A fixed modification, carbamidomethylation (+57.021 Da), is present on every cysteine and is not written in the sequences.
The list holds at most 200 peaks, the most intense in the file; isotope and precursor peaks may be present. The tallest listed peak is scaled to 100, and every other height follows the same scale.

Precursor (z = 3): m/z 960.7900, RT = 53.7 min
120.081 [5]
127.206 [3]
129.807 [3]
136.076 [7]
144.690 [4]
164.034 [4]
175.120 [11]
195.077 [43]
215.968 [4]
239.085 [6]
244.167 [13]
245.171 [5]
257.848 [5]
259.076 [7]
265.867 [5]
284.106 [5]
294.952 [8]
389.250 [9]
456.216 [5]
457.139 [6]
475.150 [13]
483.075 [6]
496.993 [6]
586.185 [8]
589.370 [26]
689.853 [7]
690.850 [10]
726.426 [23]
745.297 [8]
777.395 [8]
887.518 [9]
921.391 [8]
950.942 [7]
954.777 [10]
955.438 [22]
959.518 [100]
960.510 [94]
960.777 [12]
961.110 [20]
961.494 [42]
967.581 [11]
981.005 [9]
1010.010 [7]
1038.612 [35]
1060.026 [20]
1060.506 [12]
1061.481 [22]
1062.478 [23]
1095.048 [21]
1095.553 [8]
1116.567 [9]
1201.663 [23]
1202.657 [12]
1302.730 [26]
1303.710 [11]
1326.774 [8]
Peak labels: Imm-Y at 136.076; y(1)+ at 175.120; y(3)+ at 389.250; y(5)+ at 589.370; y(6)+ at 726.426; parent-NH3+++ at 954.777; y(8)+ at 967.581; y(18)++ at 1010.010; y(9)+ at 1038.612; y(21)++ at 1116.567; y(10)+ at 1201.663; y(10)+ 13C at 1202.657; y(11)+ at 1302.730
Putative peptide: [+43.0058]-QMDTEAAASEASQDVTYAQLHSLTLR isolated at M+1
Certainty: likely
Competing matches: [+43.0058]-Q[+0.9840]MDTEAAASEASQDVTYAQLHSLTLR - long shot
A deamidated peptide is hard to tell from a heavier isotope of the unmodified one.
Protein's organism: Homo sapiens
Measured neutral mass: 2879.348 Da (M+1 peak)

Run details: organism=Homo sapiens. Protein digestion was performed with trypsin. The technique used to fragment the peptides was HCD.